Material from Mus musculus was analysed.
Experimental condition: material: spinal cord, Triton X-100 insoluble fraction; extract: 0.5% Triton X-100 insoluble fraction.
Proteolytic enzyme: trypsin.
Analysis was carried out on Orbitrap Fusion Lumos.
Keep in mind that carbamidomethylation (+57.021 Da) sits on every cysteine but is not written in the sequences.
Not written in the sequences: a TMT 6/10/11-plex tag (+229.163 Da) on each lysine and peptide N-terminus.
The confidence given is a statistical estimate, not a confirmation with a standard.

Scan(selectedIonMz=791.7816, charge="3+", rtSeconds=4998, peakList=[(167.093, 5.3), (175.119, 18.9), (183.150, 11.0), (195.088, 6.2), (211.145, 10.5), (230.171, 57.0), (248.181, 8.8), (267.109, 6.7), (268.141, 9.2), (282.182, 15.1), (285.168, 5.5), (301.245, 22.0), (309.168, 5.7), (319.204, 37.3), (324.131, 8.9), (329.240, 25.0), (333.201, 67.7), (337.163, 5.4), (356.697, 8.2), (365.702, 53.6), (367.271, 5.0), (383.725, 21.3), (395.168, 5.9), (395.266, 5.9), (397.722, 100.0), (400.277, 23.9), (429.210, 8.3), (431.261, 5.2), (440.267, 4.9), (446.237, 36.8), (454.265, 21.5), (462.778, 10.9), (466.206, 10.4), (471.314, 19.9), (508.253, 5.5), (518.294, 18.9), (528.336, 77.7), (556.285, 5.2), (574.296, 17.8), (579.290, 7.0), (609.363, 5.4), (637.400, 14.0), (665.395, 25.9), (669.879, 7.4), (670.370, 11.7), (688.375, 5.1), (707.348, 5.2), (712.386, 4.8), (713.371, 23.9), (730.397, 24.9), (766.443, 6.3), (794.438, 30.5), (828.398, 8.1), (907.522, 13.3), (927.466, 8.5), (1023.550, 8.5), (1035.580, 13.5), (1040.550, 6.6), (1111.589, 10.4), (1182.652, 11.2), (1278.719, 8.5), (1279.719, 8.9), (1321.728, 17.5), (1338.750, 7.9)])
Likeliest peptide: VAAGHELQPLAIVDQRPSSR
Estimated confidence: high
Close rivals: nothing close
Explained intensity: 81%; Protein: Gap junction alpha-1 protein (Gja1, P23242); Location: 347-366; Observed mass: 2372.323 Da; Residues the ladder does not order: P9-D14, Q15-R16, P17-S19
Fragment annotation: 175.119 is y1; 446.237 is y4; 730.397 is y6; 365.702 is y6++; 1338.750 is y12; 669.879 is y12++; 329.240 is b1; 400.277 is b2; 471.314 is b3; 528.336 is b4; 665.395 is b5; 333.201 is b5++; 794.438 is b6; 397.722 is b6++; 907.522 is b7; 454.265 is b7++; 1035.580 is b8; 518.294 is b8++; 429.210 is y4-NH3; 712.386 is y6-H2O; 713.371 is y6-NH3; 356.697 is y6-H2O++; 828.398 is y7-NH3; 927.466 is y8-NH3; 1040.550 is y9-NH3; 1111.589 is y10-NH3; 1321.728 is y12-NH3; 301.245 is a1; 637.400 is a5; 766.443 is a6; 167.093 is internal GH-CO; 183.150 is internal PL-CO; 195.088 is internal GH; 211.145 is internal PL; 267.109 is internal HE; 282.182 is internal PLA; 285.168 is internal QR; 324.131 is internal GHE; 337.163 is internal AAGH; 395.168 is internal AGHE; 395.266 is internal PLAI; 508.253 is internal HELQ; 609.363 is internal PLAIVD; 230.171 is whole tag